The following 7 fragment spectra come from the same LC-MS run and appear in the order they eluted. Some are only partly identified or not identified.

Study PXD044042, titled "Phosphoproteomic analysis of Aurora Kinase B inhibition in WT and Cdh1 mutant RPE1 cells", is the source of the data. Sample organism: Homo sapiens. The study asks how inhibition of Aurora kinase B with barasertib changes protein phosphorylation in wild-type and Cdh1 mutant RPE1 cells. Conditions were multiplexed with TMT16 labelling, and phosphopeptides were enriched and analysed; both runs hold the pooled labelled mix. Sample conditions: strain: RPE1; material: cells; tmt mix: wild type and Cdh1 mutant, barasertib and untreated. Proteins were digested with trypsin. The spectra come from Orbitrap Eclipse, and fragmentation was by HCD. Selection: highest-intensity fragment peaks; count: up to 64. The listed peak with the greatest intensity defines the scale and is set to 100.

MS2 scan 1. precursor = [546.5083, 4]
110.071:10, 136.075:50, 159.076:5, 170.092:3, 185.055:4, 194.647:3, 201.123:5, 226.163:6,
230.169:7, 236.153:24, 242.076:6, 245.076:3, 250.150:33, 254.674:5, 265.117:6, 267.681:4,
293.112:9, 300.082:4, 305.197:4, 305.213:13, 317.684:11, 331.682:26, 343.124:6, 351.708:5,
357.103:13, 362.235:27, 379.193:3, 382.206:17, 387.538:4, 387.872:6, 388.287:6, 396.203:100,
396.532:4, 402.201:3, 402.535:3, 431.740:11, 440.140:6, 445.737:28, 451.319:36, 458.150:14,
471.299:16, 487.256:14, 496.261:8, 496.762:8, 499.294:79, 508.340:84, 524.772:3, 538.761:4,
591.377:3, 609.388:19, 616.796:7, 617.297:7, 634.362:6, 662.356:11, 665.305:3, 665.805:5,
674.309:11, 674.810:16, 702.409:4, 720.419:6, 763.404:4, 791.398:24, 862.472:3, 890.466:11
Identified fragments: b(4)²⁺ = 396.203, y(2) = 508.340, b(2) = 499.294, imm. Y = 136.075, y(1) = 451.319, b(2)²⁺ = 250.150, b(5)²⁺ = 445.737, b(1) = 362.235, b(3)²⁺ = 331.682, b(4) = 791.398, y(3) = 609.388, a(2) = 471.299, b(10)-H3PO4²⁺ isotope = 674.810, b(6)-H2O²⁺ = 487.256, whole tag = 305.213, b(3) = 662.356, b(10)-H3PO4²⁺ = 674.309, b(5) = 890.466, imm. H = 110.071, YE internal = 293.112, b(6)²⁺ isotope = 496.762, b(6)²⁺ = 496.261, b(9)-H3PO4²⁺ isotope = 617.297, b(9)-H3PO4²⁺ = 616.796, y(4)-H2O = 720.419, a(3) = 634.362, y(1)²⁺ = 226.163, YE-CO internal = 265.117, VT internal = 201.123, TG internal = 159.076, y(2)²⁺ = 254.674, y(3)²⁺ = 305.197, a(4) = 763.404, DE internal = 245.076, a(5) = 862.472, y(3)-H2O = 591.377, b(7)²⁺ = 524.772
Best hit: (+304.21)-GHYEVTGS(+79.97)DDETGK(+304.21) (probable) / (+304.21)-GHYEVT(+79.97)GSDDETGK(+304.21) (unlikely)
Cleavages seen: 10 of 13; Protein: Neuroblast differentiation-associated protein AHNAK (AHNAK, Q09666); Protein's organism: Homo sapiens; Order not fixed by the main ion series: S8-E11

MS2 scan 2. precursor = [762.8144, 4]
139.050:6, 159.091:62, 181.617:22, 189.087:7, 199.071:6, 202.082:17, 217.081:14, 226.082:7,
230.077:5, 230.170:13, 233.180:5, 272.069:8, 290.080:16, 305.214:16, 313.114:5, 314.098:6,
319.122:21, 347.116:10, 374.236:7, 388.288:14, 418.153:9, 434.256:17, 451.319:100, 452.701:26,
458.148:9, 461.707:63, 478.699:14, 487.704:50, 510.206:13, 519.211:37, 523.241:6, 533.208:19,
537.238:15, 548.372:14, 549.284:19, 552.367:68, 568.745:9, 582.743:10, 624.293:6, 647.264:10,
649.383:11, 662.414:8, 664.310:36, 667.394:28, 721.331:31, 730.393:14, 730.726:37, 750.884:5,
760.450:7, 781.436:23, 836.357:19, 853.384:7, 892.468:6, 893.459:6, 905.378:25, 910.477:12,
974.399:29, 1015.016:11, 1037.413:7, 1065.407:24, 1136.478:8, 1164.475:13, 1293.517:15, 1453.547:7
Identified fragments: y(1) = 451.319, y(2) = 552.367, imm. W = 159.091, b(3) = 664.310, b(4) = 721.331, y(3) = 667.394, b(6)-H3PO4 = 905.378, b(7)-H3PO4 = 1065.407, y(4) = 781.436, C(+57.02)W-CO internal = 319.122, b(2) = 549.284, b(5) = 836.357, b(1) = 434.256, NS internal = 202.082, whole tag = 305.214, EC(+57.02) internal = 290.080, b(9)-H3PO4 = 1293.517, SE internal = 217.081, y(5) = 910.477, y(3)-H2O = 649.383, C(+57.02)W internal = 347.116, C(+57.02)WA internal = 418.153, EC(+57.02)-H2O internal = 272.069, b(10)-H3PO4 = 1453.547, SE-CO internal = 189.087, y(5)-NH3 = 893.459, y(5)-H2O = 892.468, SE-H2O internal = 199.071, ND internal = 230.077
Best hit: (+304.21)-EDDGDS(+79.97)C(+57.02)VEC(+57.02)WANSEENDTK(+304.21) (confident)
Cleavages seen: 10 of 19; Protein: Gametogenetin-binding protein 2 (GGNBP2, Q9H3C7); Protein's organism: Homo sapiens; Order not fixed by the main ion series: S6-E15

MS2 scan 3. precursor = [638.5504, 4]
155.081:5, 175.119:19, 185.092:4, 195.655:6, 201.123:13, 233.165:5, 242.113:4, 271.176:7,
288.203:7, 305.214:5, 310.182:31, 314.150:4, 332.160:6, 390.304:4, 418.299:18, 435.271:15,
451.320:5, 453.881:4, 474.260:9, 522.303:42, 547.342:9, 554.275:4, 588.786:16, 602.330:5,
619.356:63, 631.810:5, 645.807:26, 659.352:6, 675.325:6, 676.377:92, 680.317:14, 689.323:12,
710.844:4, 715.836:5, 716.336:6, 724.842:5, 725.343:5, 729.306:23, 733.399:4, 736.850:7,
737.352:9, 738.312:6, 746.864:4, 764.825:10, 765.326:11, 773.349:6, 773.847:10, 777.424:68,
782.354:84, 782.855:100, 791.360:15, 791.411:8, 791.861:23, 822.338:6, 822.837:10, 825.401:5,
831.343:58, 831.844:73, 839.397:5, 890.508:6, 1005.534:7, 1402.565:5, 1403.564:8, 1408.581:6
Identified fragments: b(11)-H3PO4²⁺ isotope = 782.855, b(3) = 676.377, b(11)-H3PO4²⁺ = 782.354, b(11)²⁺ isotope = 831.844, y(7) = 777.424, y(5) = 619.356, b(11)²⁺ = 831.343, y(4) = 522.303, y(5)²⁺ = 310.182, b(8)-H3PO4²⁺ = 645.807, b(9)-H2O²⁺ = 729.306, y(1) = 175.119, b(1) = 418.299, b(7)-H3PO4²⁺ = 588.786, y(3) = 435.271, b(9)-H3PO4²⁺ = 689.323, b(10)-H2O²⁺ isotope = 765.326, b(10)-H2O²⁺ = 764.825, b(11)-NH3²⁺ = 822.837, b(5)²⁺ = 474.260, b(2) = 547.342, b(4) = 791.411, y(2) = 288.203, y(2)-NH3 = 271.176, y(9) = 1005.534, PSF internal = 332.160, b(9)²⁺ = 738.312, b(11)-H2O²⁺ = 822.338, y(8) = 890.508, y(6)-NH3 = 659.352, b(10)-H3PO4²⁺ isotope = 725.343, b(10)-H3PO4²⁺ = 724.842, GP internal = 155.081, whole tag = 305.214, y(5)-NH3 = 602.330, PS internal = 185.092, PSF-H2O internal = 314.150, GPS internal = 242.113, a(1) = 390.304, b(6)²⁺ = 554.275
Best hit: (+304.21)-IEEDRC(+57.02)S(+79.97)NSADITGPSFIR (confident)
Cleavages seen: 15 of 18; Protein: Rho GTPase-activating protein 29 (ARHGAP29, Q52LW3); Protein's organism: Homo sapiens; Order not fixed by the main ion series: S7-S9, T13-G14

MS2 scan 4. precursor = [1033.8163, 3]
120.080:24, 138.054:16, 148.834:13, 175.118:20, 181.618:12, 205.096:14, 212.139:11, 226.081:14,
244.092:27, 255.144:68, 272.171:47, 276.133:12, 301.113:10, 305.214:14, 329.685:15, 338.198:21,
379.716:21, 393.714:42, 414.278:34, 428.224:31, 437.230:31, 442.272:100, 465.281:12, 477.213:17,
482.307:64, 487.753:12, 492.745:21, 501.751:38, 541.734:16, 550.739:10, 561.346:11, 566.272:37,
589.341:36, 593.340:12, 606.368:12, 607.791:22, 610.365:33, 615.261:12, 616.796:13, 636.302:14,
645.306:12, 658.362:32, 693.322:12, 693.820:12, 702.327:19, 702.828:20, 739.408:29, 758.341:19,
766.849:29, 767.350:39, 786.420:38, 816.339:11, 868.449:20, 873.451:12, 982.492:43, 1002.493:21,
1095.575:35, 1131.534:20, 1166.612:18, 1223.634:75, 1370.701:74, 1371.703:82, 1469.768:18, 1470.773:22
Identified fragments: b(1) = 442.272, y(12) isotope = 1371.703, y(11) = 1223.634, y(12) = 1370.701, y(2)-NH3 = 255.144, y(4) = 482.307, y(2) = 272.171, y(8) = 982.492, b(4)-H3PO4²⁺ = 393.714, b(11)-H3PO4²⁺ isotope = 767.350, b(6)-H3PO4²⁺ = 501.751, b(4)-H3PO4 = 786.420, b(7)-H3PO4²⁺ = 566.272, b(2) = 589.341, y(9) = 1095.575, a(1) = 414.278, y(5) = 610.365, b(3)-H3PO4 = 658.362, b(5)-H3PO4²⁺ = 437.230, b(11)-H3PO4²⁺ = 766.849, y(6) = 739.408, NE internal = 244.092, imm. F = 120.080, y(13) isotope = 1470.773, b(6)-H3PO4 = 1002.493, y(7) = 868.449, b(10)-H3PO4²⁺ isotope = 702.828, b(7)-H3PO4 = 1131.534, y(1) = 175.118, b(10)-H3PO4²⁺ = 702.327, y(10) = 1166.612, y(13) = 1469.768, b(5)-H2O²⁺ = 477.213, b(6)-H2O²⁺ = 541.734, b(3)-H3PO4²⁺ = 329.685, whole tag = 305.214, FG internal = 205.096, NE-H2O internal = 226.081, b(8)-H3PO4²⁺ = 616.796, b(9)-H3PO4²⁺ = 645.306, FGA internal = 276.133, y(5)-NH3 = 593.340, b(7)²⁺ = 615.261, y(4)-NH3 = 465.281, b(5)-H3PO4 = 873.451, a(2) = 561.346, b(6)²⁺ = 550.739, GNE internal = 301.113
Best hit: (+304.21)-HFS(+79.97)QSEETGNEVFGALNEEQPLPR (confident)
Cleavages seen: 16 of 23; Protein: Ral GTPase-activating protein subunit alpha-1 (RALGAPA1, Q6GYQ0); Protein's organism: Homo sapiens; Order not fixed by the main ion series: S3-E6, T8-E11, P21-L22

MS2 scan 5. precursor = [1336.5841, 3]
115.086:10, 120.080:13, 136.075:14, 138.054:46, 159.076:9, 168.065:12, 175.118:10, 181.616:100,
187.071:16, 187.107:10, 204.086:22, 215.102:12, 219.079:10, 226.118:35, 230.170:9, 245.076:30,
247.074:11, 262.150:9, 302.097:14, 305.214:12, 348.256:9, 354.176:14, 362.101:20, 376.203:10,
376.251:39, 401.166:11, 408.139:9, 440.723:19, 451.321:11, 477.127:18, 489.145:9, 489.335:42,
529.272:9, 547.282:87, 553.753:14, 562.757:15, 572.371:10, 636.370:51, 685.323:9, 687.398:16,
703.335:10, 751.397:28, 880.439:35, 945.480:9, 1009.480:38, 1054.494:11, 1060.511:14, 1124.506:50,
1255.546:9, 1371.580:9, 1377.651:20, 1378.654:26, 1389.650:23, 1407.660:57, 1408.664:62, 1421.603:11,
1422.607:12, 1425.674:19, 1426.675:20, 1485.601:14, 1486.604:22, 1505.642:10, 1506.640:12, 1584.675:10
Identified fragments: y(5) = 547.282, y(13)-H3PO4 isotope = 1408.664, y(13)-H3PO4 = 1407.660, b(3) = 636.370, b(7) = 1124.506, b(2) = 489.335, b(1) = 376.251, b(6) = 1009.480, b(5) = 880.439, PQ internal = 226.118, DE internal = 245.076, b(4) = 751.397, b(10) isotope = 1486.604, DMD internal = 362.101, DMDD internal = 477.127, b(4)-CH4SO = 687.398, DA internal = 187.071, DAD internal = 302.097, b(10) = 1485.601, imm. Y = 136.075, PQQ internal = 354.176, b(7)-CH4SO = 1060.511, imm. F = 120.080, whole tag = 305.214, b(10)-CH4SO isotope = 1422.607, y(13) isotope = 1506.640, DV internal = 215.102, DM internal = 247.074, b(10)-CH4SO = 1421.603, VDAD internal = 401.166, y(10)-H3PO4 = 1054.494, y(13) = 1505.642, DV-CO internal = 187.107, DM-CO internal = 219.079, y(1) = 175.118, b(3)-CH4SO = 572.371, y(7)-H3PO4 = 703.335, b(11) = 1584.675, b(6)-CH4SO = 945.480, y(5)-H2O = 529.272, a(1) = 348.256, y(2) = 262.150, DEY internal = 408.139, DEED internal = 489.145, DA-CO internal = 159.076, b(8) = 1255.546
Best hit: (+304.21)-ALM(+15.99)DEEDMDDVVDADEYLIPQQGFFSS(+79.97)PSTSR (likely) / (+304.21)-ALM(+15.99)DEEDMDDVVDADEYLIPQQGFFS(+79.97)SPSTSR (unlikely)
Protein: Epidermal growth factor receptor (EGFR, P00533); Protein's organism: Homo sapiens

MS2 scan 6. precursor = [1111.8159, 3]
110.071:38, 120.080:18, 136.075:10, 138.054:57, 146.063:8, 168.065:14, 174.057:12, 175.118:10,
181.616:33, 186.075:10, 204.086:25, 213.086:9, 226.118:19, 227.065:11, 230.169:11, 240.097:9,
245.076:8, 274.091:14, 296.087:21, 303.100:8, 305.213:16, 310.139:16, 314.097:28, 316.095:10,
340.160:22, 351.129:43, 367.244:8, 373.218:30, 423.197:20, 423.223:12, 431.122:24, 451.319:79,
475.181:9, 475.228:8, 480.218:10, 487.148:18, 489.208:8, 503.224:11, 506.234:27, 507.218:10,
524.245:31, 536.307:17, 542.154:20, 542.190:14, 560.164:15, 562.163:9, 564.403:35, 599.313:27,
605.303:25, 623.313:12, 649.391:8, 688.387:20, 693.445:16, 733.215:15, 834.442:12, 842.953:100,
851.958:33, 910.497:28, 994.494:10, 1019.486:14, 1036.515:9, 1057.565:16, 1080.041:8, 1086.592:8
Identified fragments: y(1) = 451.319, y(2) = 564.403, y(5) = 910.497, PQN internal = 340.160, imm. F = 120.080, b(4)-H3PO4 = 487.148, y(3) = 693.445, y(6) = 1057.565, whole tag = 305.213, b(6)-H3PO4 = 733.215, b(1) = 174.057, PQNY internal = 503.224, imm. Y = 136.075, PLR internal = 367.244, b(2) = 303.100, a(1) = 146.063
Best hit: (+42.01)-MEDS(+79.97)MDMDMSPLRPQNYLFGC(+57.02)ELK(+304.21) (likely) / (+42.01)-MEDSMDMDMS(+79.97)PLRPQNYLFGC(+57.02)ELK(+304.21) (unlikely)
Protein: Nucleophosmin (NPM1, P06748); Protein's organism: Homo sapiens

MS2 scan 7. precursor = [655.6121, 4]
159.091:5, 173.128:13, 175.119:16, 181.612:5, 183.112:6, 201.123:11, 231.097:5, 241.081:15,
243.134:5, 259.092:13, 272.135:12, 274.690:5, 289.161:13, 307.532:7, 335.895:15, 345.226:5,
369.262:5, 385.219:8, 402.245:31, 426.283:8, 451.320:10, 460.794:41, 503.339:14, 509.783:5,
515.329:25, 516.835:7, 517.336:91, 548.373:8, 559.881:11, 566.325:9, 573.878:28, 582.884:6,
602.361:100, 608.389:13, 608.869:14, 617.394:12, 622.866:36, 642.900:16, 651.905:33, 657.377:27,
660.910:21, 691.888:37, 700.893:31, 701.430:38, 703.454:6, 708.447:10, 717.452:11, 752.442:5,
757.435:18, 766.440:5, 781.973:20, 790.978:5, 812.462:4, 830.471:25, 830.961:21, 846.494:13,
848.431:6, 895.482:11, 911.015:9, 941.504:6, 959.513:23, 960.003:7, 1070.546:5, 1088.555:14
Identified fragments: y(5) = 602.361, b(4)-H3PO4²⁺ = 517.336, b(3)-H3PO4²⁺ = 460.794, y(6) = 701.430, b(5)²⁺ = 622.866, b(7)-H2O²⁺ = 700.893, y(3) = 402.245, b(5)-H3PO4²⁺ = 573.878, b(6)-H2O²⁺ = 657.377, y(7) = 830.471, y(4) = 515.329, y(8) = 959.513, b(7)-H3PO4²⁺ = 660.910, b(9)²⁺ = 830.961, b(9)-H3PO4²⁺ = 781.973, b(8)-H2O²⁺ = 757.435, y(1) = 175.119, EE-H2O internal = 241.081, y(9) = 1088.555, b(10)-H3PO4²⁺ = 846.494, IS-CO internal = 173.128, EE internal = 259.092, y(2) = 289.161, y(2)-NH3 = 272.135, b(6)-H3PO4²⁺ = 617.394, IS internal = 201.123, b(8)-H3PO4²⁺ = 717.452, b(10)²⁺ = 895.482, b(11)-H3PO4²⁺ = 911.015, b(4)²⁺ = 566.325, y(3)-NH3 = 385.219, b(2)²⁺ = 426.283, b(11)²⁺ = 960.003, IS-H2O internal = 183.112, y(8)-H2O = 941.504, b(8)²⁺ = 766.440, b(3)²⁺ = 509.783, y(9)-H2O = 1070.546, LE internal = 243.134, b(1)²⁺ = 369.262, EE-CO internal = 231.097, y(7)-H2O = 812.462
Best hit: (+304.21)-K(+304.21)NS(+79.97)LISSLEEEVSILNR (confident)
Cleavages seen: 14 of 16; Protein: Nuclear mitotic apparatus protein 1 (NUMA1, Q14980); Protein's organism: Homo sapiens; Order not fixed by the main ion series: S6-L8